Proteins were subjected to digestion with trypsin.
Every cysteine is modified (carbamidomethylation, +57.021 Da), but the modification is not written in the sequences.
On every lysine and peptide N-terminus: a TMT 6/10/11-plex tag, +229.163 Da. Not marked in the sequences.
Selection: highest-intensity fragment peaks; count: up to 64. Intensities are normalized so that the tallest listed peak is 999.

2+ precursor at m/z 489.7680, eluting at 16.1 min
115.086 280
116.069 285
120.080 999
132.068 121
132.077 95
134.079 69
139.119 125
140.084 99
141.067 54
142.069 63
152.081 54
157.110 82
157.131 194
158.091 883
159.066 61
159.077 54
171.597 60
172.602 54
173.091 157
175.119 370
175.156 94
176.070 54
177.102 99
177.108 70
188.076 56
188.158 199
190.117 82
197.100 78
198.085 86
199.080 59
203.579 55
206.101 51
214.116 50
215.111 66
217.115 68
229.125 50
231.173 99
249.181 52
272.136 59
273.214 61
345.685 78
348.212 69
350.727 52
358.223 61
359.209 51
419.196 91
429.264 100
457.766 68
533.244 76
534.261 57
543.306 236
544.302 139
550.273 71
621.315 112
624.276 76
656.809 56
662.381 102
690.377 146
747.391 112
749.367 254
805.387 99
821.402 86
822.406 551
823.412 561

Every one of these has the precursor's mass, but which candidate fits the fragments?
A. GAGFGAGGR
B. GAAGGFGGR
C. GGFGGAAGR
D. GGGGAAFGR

Pick B, GAAGGFGGR.

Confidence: 99%
What each peak is: 120.080 = immonium F; 157.110 = y_1-H2O; 158.091 = y_1-NH3; 175.119 = y_1; 215.111 = y_2-NH3; 272.136 = y_3-NH3; 358.223 = b_2; 419.196 = y_4-NH3; 429.264 = b_3; 533.244 = y_6-NH3; 543.306 = b_5; 550.273 = y_6; 621.315 = y_7; 662.381 = a_6; 690.377 = b_6; 747.391 = b_7